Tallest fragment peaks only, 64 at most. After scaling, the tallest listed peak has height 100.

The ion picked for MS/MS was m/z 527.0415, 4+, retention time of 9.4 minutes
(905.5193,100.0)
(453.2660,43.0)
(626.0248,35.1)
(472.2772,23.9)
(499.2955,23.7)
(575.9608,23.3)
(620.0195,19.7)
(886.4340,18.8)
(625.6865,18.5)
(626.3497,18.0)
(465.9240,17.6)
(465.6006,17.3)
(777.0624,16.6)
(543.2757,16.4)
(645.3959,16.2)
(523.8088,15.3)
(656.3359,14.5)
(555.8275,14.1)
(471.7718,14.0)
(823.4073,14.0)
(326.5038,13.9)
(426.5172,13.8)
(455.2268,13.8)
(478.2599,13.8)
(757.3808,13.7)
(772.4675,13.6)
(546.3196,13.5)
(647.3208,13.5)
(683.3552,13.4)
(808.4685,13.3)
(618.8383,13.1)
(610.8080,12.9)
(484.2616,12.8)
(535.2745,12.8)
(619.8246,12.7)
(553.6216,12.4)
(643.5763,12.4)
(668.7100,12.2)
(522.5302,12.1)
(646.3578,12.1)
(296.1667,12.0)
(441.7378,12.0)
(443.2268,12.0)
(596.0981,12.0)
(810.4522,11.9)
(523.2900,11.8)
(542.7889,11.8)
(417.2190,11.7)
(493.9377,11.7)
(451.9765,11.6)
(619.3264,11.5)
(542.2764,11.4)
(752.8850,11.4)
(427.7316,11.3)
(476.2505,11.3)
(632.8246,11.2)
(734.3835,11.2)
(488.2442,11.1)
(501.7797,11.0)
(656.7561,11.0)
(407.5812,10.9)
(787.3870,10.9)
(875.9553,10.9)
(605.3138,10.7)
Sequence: TEARPTTEKSVPYQRTLK, 99%
Modified residues: none
Bonds covered: 9 of 17
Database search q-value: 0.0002
Species: Mus musculus
Neutral mass: 2104.137 Da
Residues the ladder does not order: A3-T6, S10-V11, Q14-K18
Peak labels: y7++ at 453.2660, int QRTL at 499.2955, y17++++ at 501.7797, precursor-H2O++++ at 522.5302, b10-H2O++ at 542.2764, y9++ at 546.3196, y16+++ at 625.6865, y16+++ isotope at 626.0248, y5 at 645.3959, b6 at 656.3359, y17+++ at 668.7100, b7 at 757.3808, y6 at 808.4685, b8 at 886.4340, y7 at 905.5193

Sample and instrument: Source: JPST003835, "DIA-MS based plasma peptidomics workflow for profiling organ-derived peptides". The sample comes from Mus musculus. Experimental condition: material: liver; extract: endogenous peptide extract. No digest: the peptides were measured without adding a protease. Mass spectrometer used: timsTOF HT.